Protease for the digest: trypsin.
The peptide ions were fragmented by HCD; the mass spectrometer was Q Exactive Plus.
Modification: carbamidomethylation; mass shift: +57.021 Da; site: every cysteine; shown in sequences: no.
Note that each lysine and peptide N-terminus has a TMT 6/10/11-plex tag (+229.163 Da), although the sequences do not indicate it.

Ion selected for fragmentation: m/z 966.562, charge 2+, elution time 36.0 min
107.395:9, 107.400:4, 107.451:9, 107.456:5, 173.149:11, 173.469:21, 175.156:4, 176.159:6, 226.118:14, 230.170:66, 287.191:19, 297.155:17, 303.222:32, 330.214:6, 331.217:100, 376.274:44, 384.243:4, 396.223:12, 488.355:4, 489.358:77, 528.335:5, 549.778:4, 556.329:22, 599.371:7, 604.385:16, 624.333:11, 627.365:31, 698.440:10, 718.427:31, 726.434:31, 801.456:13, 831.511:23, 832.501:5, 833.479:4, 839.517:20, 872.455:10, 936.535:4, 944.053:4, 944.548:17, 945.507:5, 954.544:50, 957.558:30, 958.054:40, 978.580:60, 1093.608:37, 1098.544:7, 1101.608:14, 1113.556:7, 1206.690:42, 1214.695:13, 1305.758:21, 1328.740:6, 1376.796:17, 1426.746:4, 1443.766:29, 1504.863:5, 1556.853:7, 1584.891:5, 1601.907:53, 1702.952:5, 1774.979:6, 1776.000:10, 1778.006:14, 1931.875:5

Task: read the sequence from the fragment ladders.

Taking the precursor at m/z 966.562 with its charge of 2+, we get a neutral mass of 1931.109 Da.

In the y series, reading runs from the C-terminus and begins at water plus a proton (19.018):
y1 376.274: +357.256 = K(+229.16)
y2 489.358: +113.084 = L/I
y3 604.385: +115.027 = D
y4 718.427: +114.042 = N
y5 831.511: +113.084 = L/I
y6 978.580: +147.069 = F
y7 1093.608: +115.028 = D
y8 1206.690: +113.082 = L/I
y9 1305.758: +99.068 = V
y10 1376.796: +71.038 = A
y11 1504.863: +128.067 = Q
y12 1601.907: +97.044 = P
Subtracting the last y ion from MH+: 330.21 = T with the terminal +229.16

b series, read from the N-terminus, beginning at a proton (1.007):
b1 331.217: +330.210 = T with the terminal +229.16
b3 556.329: +225.112 = a gap that could be P + Q
b4 627.365: +71.036 = A
b5 726.434: +99.069 = V
b6 839.517: +113.083 = L/I
b7 954.544: +115.027 = D
b8 1101.608: +147.064 = F
b9 1214.695: +113.087 = L/I
b10 1328.740: +114.045 = N
b11 1443.766: +115.026 = D
b12 1556.853: +113.087 = L/I
Delta mass, final b ion to full peptide (MH+ minus water): 357.25 = K(+229.16)

We match the spectrum to TPQAVLDFLNDLK, calculated mass 1931.113 Da. The steps do not tell L from I, so the letters chosen there are not shown by the ladders.

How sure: confident, 99%
Assignments: 226.118 is internal PQ | 230.170 is tag ion | 297.155 is internal PQA | 303.222 is a1+ | 331.217 is b1+ | 376.274 is y1+ | 396.223 is internal PQAV | 489.358 is y2+ | 528.335 is a3+ | 556.329 is b3+ | 599.371 is a4+ | 604.385 is y3+ | 624.333 is internal PQAVLD | 627.365 is b4+ | 698.440 is a5+ | 718.427 is y4+ | 726.434 is b5+ | 801.456 is y12++ | 831.511 is y5+ | 839.517 is b6+ | 936.535 is b7-H2O+ | 954.544 is b7+ | 957.558 is p-H2O++ | 958.054 is p-NH3++ | 978.580 is y6+ | 1093.608 is y7+ | 1101.608 is b8+ | 1206.690 is y8+ | 1214.695 is b9+ | 1305.758 is y9+ | 1328.740 is b10+ | 1376.796 is y10+ | 1426.746 is b11-NH3+ | 1443.766 is b11+ | 1504.863 is y11+ | 1556.853 is b12+ | 1584.891 is y12-NH3+ | 1601.907 is y12+